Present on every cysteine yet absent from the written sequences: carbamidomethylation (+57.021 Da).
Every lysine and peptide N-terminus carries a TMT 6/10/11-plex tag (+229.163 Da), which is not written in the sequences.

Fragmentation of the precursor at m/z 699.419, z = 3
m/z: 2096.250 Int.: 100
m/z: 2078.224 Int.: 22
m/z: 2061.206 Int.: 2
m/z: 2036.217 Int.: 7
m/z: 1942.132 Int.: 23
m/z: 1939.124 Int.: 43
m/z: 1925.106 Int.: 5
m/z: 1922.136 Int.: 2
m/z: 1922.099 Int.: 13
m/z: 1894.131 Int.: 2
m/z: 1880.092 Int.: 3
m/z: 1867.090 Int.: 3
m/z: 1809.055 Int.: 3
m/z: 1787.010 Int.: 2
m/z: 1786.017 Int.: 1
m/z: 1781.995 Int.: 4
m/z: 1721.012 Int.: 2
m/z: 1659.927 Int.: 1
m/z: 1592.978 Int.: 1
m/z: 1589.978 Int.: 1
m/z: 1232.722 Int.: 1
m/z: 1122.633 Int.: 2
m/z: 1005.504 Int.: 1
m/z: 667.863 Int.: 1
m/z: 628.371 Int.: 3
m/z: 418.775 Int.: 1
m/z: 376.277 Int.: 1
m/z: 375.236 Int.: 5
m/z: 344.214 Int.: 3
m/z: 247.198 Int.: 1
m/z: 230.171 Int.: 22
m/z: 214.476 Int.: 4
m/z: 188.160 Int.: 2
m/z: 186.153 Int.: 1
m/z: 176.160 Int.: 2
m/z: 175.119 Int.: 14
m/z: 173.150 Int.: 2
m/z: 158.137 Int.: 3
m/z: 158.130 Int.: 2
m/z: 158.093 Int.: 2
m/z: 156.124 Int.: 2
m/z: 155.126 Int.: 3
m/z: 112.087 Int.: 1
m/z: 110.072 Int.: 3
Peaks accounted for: y1 +R at 175.119; y3 +SI at 375.236; y9 at 1232.722; y10 +K at 1589.978; b1 +N at 344.214; b6 at 1122.633; b8 +IK at 1592.978; b10 +ES at 1809.055; b11 +I at 1922.136; y1-NH3 at 158.093; a11 at 1894.131; prec at 2096.250; immonium R-NH3 at 112.087; tag ion at 230.171
Peptide call: NYKGNSIKESIR (confidence 90%)
Modified residues: only the fixed ones
Formula: C84[13C]12H161N22[15N]3O26
Matched intensity: 49%
Bonds covered: 8 of 11
Protein: COP9 signalosome complex subunit 1 (GPS1, Q13098)
Organism: Homo sapiens

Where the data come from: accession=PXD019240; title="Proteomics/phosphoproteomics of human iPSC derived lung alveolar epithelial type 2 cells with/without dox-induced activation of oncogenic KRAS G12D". Species sampled: Homo sapiens. Experimental condition: strain: iPSC line with NKX2-1 GFP and SFTPC tdTomato reporters; material: iPSC-derived alveolar epithelial type 2 cells; genotype: doxycycline-inducible KRAS G12D in AAVS1; extract: whole proteome; tmt mix: doxycycline vs vehicle. Peptides were generated by digestion with trypsin. MS instrument: Q Exactive HF-X. Fragment peaks have been charge-reduced to 1+ wherever their charge could be determined.